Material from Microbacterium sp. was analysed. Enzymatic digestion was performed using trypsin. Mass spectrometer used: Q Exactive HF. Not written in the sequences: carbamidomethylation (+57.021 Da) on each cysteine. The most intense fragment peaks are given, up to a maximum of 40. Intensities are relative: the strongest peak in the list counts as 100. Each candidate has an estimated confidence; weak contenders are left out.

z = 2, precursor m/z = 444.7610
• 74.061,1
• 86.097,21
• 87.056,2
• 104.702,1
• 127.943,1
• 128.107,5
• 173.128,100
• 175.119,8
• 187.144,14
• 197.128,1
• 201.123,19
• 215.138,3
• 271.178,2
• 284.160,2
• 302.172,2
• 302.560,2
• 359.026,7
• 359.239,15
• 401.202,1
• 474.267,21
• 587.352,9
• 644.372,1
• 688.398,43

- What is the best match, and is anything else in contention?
  SITIDAIR
Confidence: confident

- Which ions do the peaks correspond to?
  175.119 = y1, 359.239 = y3, 474.267 = y4, 587.352 = y5, 688.398 = y6, 201.123 = b2, 302.172 = b3, 271.178 = y2-NH3, 284.160 = b3-H2O, 173.128 = a2, 187.144 = int IT-CO, 197.128 = int IT-H2O, 215.138 = int IT, 401.202 = int TIDA, 74.061 = imm(T), 86.097 = imm(L/I)

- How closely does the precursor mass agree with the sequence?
  Theoretical m/z = 444.7611, thus error = -0.2 ppm.